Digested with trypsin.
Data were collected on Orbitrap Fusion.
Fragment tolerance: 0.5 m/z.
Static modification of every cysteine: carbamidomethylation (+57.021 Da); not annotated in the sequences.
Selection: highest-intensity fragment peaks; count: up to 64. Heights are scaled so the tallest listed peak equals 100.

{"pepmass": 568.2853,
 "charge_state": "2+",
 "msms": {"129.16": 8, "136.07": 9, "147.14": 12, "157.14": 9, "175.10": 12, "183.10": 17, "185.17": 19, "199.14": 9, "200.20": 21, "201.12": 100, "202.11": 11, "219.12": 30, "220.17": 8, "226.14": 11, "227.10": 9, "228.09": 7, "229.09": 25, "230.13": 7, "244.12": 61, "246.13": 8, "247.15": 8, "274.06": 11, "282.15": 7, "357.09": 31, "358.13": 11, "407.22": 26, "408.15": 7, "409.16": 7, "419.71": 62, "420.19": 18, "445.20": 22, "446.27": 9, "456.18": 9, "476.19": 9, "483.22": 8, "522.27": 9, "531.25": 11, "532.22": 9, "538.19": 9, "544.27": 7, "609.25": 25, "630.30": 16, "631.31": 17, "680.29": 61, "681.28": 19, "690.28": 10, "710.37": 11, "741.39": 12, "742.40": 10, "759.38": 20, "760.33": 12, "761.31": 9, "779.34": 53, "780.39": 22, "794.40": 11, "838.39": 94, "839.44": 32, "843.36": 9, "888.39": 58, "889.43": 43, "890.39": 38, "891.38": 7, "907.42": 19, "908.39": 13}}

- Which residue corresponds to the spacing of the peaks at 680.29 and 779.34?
  The step is 99.05; valine (V) has residue mass 99.07 and matches it.

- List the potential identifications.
  DLQVASDYPK, secure, 99%

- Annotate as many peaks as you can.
  129.16: y1-18, 136.07: Y immonium, 147.14: y1, 201.12: a2, 226.14: y2-18, 229.09: b2, 244.12: y2, 357.09: b3, 358.13: b3 iso1, 407.22: y3, 408.15: y3 iso1, 456.18: b4, 522.27: y4, 609.25: y5, 680.29: y6, 681.28: y6 iso1, 779.34: y7, 780.39: y7 iso1, 907.42: y8, 908.39: y8 iso1

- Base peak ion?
  The peak at m/z 201.12 belongs to a2, i.e. the first 2 residues (DL), charge 1+, minus CO.

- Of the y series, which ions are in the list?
  y1, y2, y3, y4, y5, y6, y7 and y8.

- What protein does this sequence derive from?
  Trimethylamine monooxygenase (Tery_0516, Q118V5), residues 375 to 384.

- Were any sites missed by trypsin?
  There are none.